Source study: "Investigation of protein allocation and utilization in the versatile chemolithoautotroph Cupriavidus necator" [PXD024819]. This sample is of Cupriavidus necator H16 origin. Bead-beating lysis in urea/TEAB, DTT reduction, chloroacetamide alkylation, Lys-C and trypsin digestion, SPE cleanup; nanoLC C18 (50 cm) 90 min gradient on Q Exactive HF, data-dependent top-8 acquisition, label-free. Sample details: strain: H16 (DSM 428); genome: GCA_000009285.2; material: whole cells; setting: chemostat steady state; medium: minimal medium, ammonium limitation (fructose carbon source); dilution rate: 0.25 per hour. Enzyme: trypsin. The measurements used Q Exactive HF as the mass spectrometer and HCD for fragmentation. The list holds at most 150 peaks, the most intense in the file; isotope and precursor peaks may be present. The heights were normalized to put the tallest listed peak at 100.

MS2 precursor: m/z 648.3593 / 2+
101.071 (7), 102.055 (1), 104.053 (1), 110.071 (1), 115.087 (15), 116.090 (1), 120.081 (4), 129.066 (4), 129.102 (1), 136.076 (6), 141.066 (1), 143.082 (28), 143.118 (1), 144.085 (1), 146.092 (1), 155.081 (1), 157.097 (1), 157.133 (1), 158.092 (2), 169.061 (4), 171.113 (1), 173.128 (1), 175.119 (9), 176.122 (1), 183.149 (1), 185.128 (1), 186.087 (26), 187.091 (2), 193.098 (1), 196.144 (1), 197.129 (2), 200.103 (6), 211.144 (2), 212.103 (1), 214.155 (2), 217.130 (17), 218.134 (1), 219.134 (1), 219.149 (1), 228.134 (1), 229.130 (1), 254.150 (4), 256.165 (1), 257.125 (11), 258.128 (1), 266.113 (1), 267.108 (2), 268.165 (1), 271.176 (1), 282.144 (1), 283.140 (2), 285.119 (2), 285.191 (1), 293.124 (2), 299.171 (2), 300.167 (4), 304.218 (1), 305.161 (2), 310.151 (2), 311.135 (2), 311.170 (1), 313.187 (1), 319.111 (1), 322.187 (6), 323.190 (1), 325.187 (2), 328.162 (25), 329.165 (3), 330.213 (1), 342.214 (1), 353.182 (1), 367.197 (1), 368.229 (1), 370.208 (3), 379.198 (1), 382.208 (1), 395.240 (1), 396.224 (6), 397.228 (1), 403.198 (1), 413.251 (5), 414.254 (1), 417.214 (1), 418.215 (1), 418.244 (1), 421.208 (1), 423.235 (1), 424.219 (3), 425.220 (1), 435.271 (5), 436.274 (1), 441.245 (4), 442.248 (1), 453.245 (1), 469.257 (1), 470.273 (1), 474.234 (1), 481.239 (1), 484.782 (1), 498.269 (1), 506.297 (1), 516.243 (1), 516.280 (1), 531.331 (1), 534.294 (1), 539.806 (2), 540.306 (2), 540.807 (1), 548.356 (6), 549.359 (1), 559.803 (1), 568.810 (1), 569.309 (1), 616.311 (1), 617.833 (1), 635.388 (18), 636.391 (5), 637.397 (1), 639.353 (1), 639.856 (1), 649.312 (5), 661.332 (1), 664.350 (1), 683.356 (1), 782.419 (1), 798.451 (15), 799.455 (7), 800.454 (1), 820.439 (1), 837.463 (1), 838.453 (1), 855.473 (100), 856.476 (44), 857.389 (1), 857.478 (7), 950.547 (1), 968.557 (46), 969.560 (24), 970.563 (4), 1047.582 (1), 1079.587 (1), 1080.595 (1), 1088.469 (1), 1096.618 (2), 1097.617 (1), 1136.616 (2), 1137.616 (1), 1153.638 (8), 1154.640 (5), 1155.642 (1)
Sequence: AAGQIGYSLLFR, probability 0.99
Formula: C60H94N16O16 | Monoisotopic mass: 1294.7034 Da | Precursor error: +0.5 ppm | Matched intensity: 84% | Bonds covered: 10 of 11 | Species: Cupriavidus necator | Measured neutral mass: 1294.704 Da
What each peak is:
  175.119 y1
  322.187 y2
  435.271 y3
  548.356 y4
  635.388 y5
  798.451 y6
  855.473 y7
  968.557 y8
  484.782 y8(2+)
  1096.618 y9
  1153.638 y10
  143.082 b2
  200.103 b3
  328.162 b4
  441.245 b5
  498.269 b6
  661.332 b7
  158.092 y1-NH3
  305.161 y2-NH3
  418.244 y3-NH3
  531.331 y4-NH3
  837.463 y7-H2O
  838.453 y7-NH3
  950.547 y8-H2O
  1079.587 y9-NH3
  539.806 y9-H2O(2+)
  1136.616 y10-NH3
  568.810 y10-NH3(2+)
  310.151 b4-H2O
  311.135 b4-NH3
  423.235 b5-H2O
  424.219 b5-NH3
  481.239 b6-NH3
  115.087 a2
  300.167 a4
  413.251 a5
  470.273 a6
  639.353 p-H2O(2+)
  129.066 internal AG
  143.118 internal IG-CO
  171.113 internal IG
  186.087 internal GQ
  257.125 internal AGQ
  299.171 internal GQI
  370.208 internal AGQI
  421.208 internal IGYS
  101.071 Imm-Q
  120.081 Imm-F
  136.076 Imm-Y
  116.090 a2 M+1
  144.085 b2 M+1
  176.122 y1 M+1
  187.091 internal GQ M+1
  258.128 internal AGQ M+1
  323.190 y2 M+1
  329.165 b4 M+1
  414.254 a5 M+1
  425.220 b5-NH3 M+1
  436.274 y3 M+1
  442.248 b5 M+1
  540.306 y9-H2O(2+) M+1
  540.807 y9-H2O(2+) M+2
  549.359 y4 M+1
  569.309 y10-NH3(2+) M+1
  636.391 y5 M+1
  637.397 y5 M+2
  639.856 p-H2O(2+) M+1
  799.455 y6 M+1
  800.454 y6 M+2
  856.476 y7 M+1
  857.478 y7 M+2
  969.560 y8 M+1
  970.563 y8 M+2
  1080.595 y9-NH3 M+1
  1097.617 y9 M+1
  1137.616 y10-NH3 M+1
  1154.640 y10 M+1
  1155.642 y10 M+2